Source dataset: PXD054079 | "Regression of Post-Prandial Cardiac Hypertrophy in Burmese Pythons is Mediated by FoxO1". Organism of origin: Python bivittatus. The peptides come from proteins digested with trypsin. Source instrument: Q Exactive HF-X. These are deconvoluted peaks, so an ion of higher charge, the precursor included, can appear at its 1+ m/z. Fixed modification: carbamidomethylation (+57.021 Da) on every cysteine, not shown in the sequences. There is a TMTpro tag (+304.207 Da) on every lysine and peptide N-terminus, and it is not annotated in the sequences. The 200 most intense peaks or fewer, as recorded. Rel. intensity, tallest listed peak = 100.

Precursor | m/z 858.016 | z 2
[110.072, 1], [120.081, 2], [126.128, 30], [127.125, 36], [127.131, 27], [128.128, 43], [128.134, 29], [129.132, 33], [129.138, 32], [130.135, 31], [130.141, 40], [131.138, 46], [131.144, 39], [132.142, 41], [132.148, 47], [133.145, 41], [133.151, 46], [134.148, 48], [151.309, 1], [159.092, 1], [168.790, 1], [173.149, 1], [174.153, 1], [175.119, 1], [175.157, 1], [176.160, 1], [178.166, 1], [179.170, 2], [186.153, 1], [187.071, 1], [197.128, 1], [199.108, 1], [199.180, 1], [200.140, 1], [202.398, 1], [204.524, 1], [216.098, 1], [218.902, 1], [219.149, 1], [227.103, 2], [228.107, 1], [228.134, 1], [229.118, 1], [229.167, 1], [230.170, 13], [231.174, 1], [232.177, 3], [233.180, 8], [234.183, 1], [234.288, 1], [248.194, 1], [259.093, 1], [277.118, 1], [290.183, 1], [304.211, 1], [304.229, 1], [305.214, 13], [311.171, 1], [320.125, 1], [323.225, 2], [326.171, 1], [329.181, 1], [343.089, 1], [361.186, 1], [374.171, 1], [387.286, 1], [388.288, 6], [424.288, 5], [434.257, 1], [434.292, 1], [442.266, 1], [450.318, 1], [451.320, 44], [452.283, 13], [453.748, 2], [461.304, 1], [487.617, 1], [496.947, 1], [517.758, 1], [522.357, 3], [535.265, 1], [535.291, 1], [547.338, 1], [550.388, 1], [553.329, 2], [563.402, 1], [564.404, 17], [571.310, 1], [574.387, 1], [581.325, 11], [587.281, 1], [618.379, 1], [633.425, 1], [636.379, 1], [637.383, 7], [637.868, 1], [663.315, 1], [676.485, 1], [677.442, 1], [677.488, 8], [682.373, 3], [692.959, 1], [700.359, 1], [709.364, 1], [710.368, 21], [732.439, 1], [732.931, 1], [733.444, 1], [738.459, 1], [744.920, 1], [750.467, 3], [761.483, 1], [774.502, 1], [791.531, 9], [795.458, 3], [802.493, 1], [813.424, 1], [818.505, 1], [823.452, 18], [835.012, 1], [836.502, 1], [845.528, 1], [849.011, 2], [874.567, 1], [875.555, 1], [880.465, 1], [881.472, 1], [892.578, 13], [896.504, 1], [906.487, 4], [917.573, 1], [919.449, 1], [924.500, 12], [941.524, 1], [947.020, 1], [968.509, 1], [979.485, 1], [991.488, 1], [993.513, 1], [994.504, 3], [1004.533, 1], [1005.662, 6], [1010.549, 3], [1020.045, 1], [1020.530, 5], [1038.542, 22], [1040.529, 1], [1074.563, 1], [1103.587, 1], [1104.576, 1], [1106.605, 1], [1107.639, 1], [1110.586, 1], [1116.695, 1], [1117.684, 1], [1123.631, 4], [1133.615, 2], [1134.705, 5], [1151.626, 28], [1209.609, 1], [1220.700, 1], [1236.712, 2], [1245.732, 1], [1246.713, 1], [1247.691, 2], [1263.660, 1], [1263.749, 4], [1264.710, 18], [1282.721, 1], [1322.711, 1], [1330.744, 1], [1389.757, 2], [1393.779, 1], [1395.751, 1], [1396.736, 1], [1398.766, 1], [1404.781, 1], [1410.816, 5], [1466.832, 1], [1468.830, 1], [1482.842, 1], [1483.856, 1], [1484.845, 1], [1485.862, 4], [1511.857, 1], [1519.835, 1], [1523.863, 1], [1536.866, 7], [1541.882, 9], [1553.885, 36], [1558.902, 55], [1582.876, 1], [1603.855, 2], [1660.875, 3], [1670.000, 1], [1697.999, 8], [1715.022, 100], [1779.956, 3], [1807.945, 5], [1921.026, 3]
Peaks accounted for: 1715.022 [prec], 134.148 [reporter], 132.148 [reporter], 131.138 [reporter], 133.151 [reporter], 451.320 [y1], 128.128 [reporter], 132.142 [reporter], 133.145 [reporter], 130.141 [reporter], 131.144 [reporter], 127.125 [reporter], 129.132 [reporter], 129.138 [reporter], 130.135 [reporter], 126.128 [reporter], 128.134 [reporter], 1151.626 [b7], 127.131 [reporter], 1038.542 [b6], 710.368 [b3], 823.452 [b4], 1264.710 [b8], 564.404 [y2], 892.578 [y5], 305.214 [tag ion], 452.283 [b1], 924.500 [b5], 581.325 [b2], 791.531 [y4], 677.488 [y3], 1005.662 [y6], 424.288 [a1], 1020.530 [b6-H2O], 1134.705 [y7], 1263.749 [y8], 1123.631 [a7], 906.487 [b5-H2O], 1010.549 [a6], 682.373 [a3], 795.458 [a4], 849.011 [prec-H2O²⁺], 553.329 [a2], 120.081 [immonium F], 1133.615 [b7-H2O], 1247.691 [b8-NH3], 1236.712 [a8], 200.140 [int NL-CO], 774.502 [y4-NH3], 329.181 [int LTN], 228.134 [int NL], 896.504 [a5], 1245.732 [y8-H2O], 442.266 [int LTNL], 216.098 [int TN], 1116.695 [y7-H2O], 874.567 [y5-H2O], 311.171 [int LTN-H2O], 259.093 [int EE], 875.555 [y5-NH3], 1117.684 [y7-NH3], 434.292 [y1-NH3]
Best match: FEELTNLIK, 99%
Modified residues: only the fixed ones | Theoretical neutral mass: 1714.0162 Da | Matched intensity: 80% | Cleavages seen: 8 of 8 | Organism: Python bivittatus | Measured neutral mass: 1714.017 Da | Stretches of unproven order: none